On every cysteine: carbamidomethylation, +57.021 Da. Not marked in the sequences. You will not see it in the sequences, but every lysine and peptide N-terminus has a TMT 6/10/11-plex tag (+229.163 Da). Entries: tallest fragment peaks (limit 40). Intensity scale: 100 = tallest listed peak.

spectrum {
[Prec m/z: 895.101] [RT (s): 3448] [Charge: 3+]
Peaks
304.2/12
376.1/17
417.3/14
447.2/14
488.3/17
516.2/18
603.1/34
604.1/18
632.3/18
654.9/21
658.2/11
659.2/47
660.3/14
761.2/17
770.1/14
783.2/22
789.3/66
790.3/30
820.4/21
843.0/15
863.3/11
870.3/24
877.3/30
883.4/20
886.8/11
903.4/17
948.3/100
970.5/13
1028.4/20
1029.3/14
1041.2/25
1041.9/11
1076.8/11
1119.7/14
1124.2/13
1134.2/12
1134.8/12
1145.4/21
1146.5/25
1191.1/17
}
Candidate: SNLDPFNQYTEDQIWDALER
Confidence in the match: 90%
Could also be: -
Modifications: only the fixed ones
Formula: C116[13C]4H176N29[15N]O40
Bonds covered: 7 of 19
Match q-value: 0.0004
Source protein: ATP-binding cassette sub-family C member 5 (ABCC5, O15440)
Location: 1286-1305
Organism: Homo sapiens
Precursor neutral mass: 2682.281 Da
Ion assignments:
y4 488.3
y5 603.1
y6 789.3
b4 659.2
b6 903.4
b9^2 654.9
b14^2 948.3
b17^2 1134.2
a3 516.2
y12^2 or b11^2 770.1
y9 or b8 1145.4
b4 isotope 660.3
y6 isotope 790.3

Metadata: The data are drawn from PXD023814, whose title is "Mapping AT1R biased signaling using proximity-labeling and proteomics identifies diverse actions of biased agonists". This sample is of Homo sapiens origin. The sample: material: cells (streptavidin-enriched proximity-labeled proteins); genotype: doxycycline-inducible AT1R-APEX overexpression; extract: biotin-streptavidin enrichment; method: TMT multiplexed labeling, Orbitrap. Digestion protease: trypsin. Tandem mass spectra were obtained by CID. MS2 resolution: low (0.5 m/z tolerance).